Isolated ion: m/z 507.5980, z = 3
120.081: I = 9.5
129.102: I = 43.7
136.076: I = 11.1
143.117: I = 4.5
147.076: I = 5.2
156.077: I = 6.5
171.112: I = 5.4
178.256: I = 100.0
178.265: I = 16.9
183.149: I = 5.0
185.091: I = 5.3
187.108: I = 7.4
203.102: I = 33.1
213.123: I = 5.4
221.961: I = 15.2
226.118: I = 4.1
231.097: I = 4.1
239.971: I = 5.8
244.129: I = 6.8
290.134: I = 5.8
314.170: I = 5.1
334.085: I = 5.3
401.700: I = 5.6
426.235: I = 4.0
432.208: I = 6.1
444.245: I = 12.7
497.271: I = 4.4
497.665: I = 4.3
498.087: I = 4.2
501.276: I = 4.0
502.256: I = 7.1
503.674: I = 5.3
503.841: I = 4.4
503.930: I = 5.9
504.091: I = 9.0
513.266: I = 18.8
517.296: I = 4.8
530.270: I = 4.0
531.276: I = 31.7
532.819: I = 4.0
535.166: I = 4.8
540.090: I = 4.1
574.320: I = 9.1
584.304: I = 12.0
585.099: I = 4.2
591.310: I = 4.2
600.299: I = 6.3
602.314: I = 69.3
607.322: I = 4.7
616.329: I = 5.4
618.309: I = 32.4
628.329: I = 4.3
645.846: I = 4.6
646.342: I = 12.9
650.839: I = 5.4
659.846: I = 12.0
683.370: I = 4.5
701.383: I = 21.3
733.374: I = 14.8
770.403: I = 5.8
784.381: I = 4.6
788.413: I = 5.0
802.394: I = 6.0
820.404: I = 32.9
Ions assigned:
143.117  int. AV-CO
171.112  int. AV
185.091  y2-H2O
187.108  int. VS
203.102  y2
226.118  b2-H2O
244.129  b2
290.134  y3
401.700  y8-H2O++
426.235  b4-H2O
432.208  int. SSEK
444.245  b4
513.266  b5-H2O
517.296  y5
530.270  y11-H2O++
531.276  b5
574.320  a6
584.304  b6-H2O
602.314  b6
607.322  b12-H2O++
616.329  b12++
628.329  y6-H2O
646.342  y6
650.839  b13-H2O++
659.846  b13++
683.370  b7-H2O
701.383  b7
733.374  y7
770.403  b8-H2O
788.413  b8
802.394  y8-H2O
820.404  y8
Proposed peptides:
  KDSISAVSSEKVSPS [99%]
Mods: none
Formula: C63H109N17O26
Calculated monoisotopic mass: 1519.7730 Da
Matched intensity: 52%
Bonds covered: 10 of 14
From protein: Microtubule-associated protein 1B (MAP1B, P46821)

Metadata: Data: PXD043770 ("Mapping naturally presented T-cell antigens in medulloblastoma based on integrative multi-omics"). The sample comes from Homo sapiens. Sample conditions: material: brain tumor tissue; clinical group: medulloblastoma; extract: HLA class II immunoprecipitation (Tü39 and L243). Prep note: protease digestion skipped. Fragmentation by HCD; spectra measured on Orbitrap Fusion Lumos.